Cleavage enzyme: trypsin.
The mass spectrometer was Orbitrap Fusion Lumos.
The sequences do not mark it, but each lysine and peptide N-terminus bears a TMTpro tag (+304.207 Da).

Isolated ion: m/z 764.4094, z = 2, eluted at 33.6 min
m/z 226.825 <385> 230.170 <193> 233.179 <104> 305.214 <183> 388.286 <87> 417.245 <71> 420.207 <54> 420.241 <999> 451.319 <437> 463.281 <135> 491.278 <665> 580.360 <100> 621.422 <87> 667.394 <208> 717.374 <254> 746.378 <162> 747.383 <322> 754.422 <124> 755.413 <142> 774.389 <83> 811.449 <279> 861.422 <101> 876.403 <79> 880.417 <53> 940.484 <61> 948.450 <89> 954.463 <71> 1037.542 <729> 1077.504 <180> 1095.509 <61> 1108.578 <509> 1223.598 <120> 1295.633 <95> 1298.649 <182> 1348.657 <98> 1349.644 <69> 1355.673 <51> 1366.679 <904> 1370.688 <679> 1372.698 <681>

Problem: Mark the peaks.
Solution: {"y1": 451.319, "y2": 580.360, "y3": 667.394, "y4": 754.422, "y5": 811.449, "y6": 940.484, "y7": 1037.542, "y8": 1108.578, "b1": 420.241, "b2": 491.278, "b4": 717.374, "b5": 774.389, "b6": 861.422, "b7": 948.450, "b8": 1077.504, "a2": 463.281, "precursor-H2O²⁺": 755.413, "tag ion": 305.214}

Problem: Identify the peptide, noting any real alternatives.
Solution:
1. DAPEGSSEK	almost certain, 99%

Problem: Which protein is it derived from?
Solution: Ribonuclease R (vacB, Q6MQN7), residues 735 to 743.